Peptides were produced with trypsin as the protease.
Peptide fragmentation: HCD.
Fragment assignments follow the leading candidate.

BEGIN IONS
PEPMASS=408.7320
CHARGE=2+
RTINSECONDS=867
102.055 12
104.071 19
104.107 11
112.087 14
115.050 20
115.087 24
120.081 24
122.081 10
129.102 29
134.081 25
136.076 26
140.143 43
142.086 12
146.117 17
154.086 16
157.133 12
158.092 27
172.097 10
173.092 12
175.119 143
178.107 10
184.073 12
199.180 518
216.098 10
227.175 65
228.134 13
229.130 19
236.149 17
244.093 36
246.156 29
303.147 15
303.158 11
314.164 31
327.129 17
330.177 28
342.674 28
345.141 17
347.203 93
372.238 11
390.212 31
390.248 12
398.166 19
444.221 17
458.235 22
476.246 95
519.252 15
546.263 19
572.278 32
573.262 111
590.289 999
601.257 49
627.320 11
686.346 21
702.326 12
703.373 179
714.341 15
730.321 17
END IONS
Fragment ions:
m/z 175.119: y1
m/z 246.156: y2
m/z 347.203: y3
m/z 476.246: y4
m/z 590.289: y5
m/z 703.373: y6
m/z 227.175: b2
m/z 158.092: y1-NH3
m/z 229.130: y2-NH3
m/z 330.177: y3-NH3
m/z 458.235: y4-H2O
m/z 572.278: y5-H2O
m/z 573.262: y5-NH3
m/z 686.346: y6-NH3
m/z 199.180: a2
m/z 173.092: internal-TA
m/z 216.098: internal-NE-CO
m/z 228.134: internal-IN
m/z 244.093: internal-NE
m/z 327.129: internal-NET-H2O
m/z 345.141: internal-NET
m/z 102.055: imm(E)
m/z 112.087: imm(R-NH3)
Best candidate: LINETAR
Conf.: 99%
Chemical formula: C34H61N11O12; Calculated mass: 815.4501 Da; Precursor error: -0.8 ppm; Share of listed intensity explained: 79%; Backbone bonds with an ion: 6 of 6; Peptide ends: one end was not made by the enzyme